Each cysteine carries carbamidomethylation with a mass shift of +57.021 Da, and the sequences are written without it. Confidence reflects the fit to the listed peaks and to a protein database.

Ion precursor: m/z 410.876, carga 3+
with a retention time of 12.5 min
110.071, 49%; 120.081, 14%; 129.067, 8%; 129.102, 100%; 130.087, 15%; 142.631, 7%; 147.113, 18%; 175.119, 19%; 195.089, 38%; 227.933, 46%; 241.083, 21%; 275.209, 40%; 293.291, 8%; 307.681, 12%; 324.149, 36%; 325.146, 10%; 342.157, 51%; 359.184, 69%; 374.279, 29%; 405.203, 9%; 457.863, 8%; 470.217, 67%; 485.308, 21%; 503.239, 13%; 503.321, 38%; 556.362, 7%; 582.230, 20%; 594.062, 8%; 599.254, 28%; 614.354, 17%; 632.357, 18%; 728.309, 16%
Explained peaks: {"147.113": "y1 +K", "275.209": "y2 +K", "374.279": "y3 +V", "503.321": "y4 +E", "632.357": "y5 +E", "195.089": "b2 +HG", "342.157": "b3 +F", "470.217": "b4 +Q", "599.254": "b5 +E", "728.309": "b6 +E", "129.102": "y1-H2O", "130.087": "y1-NH3", "485.308": "y4-H2O", "614.354": "y5-H2O", "307.681": "y5-H2O 2+", "324.149": "b3-H2O", "582.230": "b5-NH3", "405.203": "p-NH3 3+", "110.071": "H immonium", "120.081": "F immonium"}
ID: HGFQEEEVKK
Assignment confidence: 99%
PTMs: none
Explained intensity: 74%
Backbone bonds with an ion: 8 of 9
Precursor neutral mass: 1229.606 Da
Order not fixed by the main ion series: H1-G2

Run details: Organisms in this study: Mus musculus and Heterocephalus glaber. The protease here was trypsin. Instrument = Orbitrap Exploris 480; fragmentation = HCD.